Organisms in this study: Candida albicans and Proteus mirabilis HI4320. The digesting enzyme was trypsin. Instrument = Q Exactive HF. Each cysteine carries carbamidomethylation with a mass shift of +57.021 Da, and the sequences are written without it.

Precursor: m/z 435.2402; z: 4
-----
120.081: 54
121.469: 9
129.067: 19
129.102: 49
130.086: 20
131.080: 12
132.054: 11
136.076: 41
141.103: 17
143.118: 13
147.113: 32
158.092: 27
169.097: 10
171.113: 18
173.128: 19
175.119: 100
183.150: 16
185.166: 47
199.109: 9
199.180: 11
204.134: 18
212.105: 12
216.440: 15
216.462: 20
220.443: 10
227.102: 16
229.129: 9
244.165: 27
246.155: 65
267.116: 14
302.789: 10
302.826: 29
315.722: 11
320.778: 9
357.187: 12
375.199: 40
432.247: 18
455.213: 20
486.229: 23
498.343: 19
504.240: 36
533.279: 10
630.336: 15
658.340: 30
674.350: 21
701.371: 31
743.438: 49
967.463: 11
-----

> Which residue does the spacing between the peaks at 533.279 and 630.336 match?
The peaks are 97.057 apart, matching proline (P) with residue mass 97.053.

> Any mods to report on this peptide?
No, nothing to report.

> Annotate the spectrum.
175.119  y1
246.155  y2
375.199  y3
504.240  y4
674.350  y6
169.097  b2
533.279  b5
630.336  b6
701.371  b7
158.092  y1-NH3
229.129  y2-NH3
357.187  y3-H2O
486.229  y4-H2O
141.103  a2

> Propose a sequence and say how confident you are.
APLHNPAHLIGIEEAR (confidence 0.99)

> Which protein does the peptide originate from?
Acetate kinase (ackA, B4EZD9, Proteus mirabilis), residues 120 to 135.

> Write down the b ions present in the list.
b2, b5, b6 and b7.

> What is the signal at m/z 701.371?
You are looking at b7 at m/z 701.371, which corresponds to the first 7 residues (APLHNPA), charge 1+.

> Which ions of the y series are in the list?
y1, y2, y3, y4 and y6.